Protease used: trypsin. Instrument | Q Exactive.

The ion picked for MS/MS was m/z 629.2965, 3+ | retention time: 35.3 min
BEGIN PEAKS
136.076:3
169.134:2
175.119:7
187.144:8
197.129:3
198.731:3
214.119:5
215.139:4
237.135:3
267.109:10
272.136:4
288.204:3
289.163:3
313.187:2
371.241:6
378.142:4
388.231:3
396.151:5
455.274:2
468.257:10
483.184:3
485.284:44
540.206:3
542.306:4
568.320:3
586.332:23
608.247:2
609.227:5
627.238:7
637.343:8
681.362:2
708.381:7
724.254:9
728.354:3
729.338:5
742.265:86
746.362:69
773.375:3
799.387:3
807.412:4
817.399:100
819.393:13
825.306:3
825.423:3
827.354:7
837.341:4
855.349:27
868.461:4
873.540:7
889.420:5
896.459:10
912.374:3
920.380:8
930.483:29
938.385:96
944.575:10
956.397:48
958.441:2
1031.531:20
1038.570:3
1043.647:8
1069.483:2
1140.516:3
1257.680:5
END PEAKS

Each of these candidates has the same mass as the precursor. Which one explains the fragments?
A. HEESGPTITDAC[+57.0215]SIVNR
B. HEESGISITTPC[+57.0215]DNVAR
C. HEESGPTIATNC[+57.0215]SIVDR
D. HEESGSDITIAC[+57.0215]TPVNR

Answer: D

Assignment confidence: 99%
Interpreted peaks:
817.40,y7
938.39,b9-H2O
742.27,b7
746.36,y6
956.40,b9
485.28,y4
930.48,y8
855.35,b8
586.33,y5
1031.53,y9
267.11,b2
468.26,y4-NH3
724.25,b7-H2O
187.14,internal-IT-CO
827.35,a8
175.12,y1
627.24,b6
729.34,y6-NH3
396.15,b3
214.12,internal-VN
609.23,b6-H2O
272.14,y2-NH3
378.14,b3-H2O
837.34,b8-H2O
215.14,internal-IT
540.21,b5
568.32,y5-H2O
197.13,internal-PV
388.23,y3
799.39,y7-H2O
728.35,y6-H2O
1140.52,b11
483.18,b4
289.16,y2
169.13,internal-PV-CO
1069.48,b10
Likely co-fragmented peptide: RGQLPEGSAVAPIC[+57.0215]EGSR, 3+, precursor 628.65. Ions: b4 455.27, y5 608.25, b8 825.42, y8 889.42, b9 896.46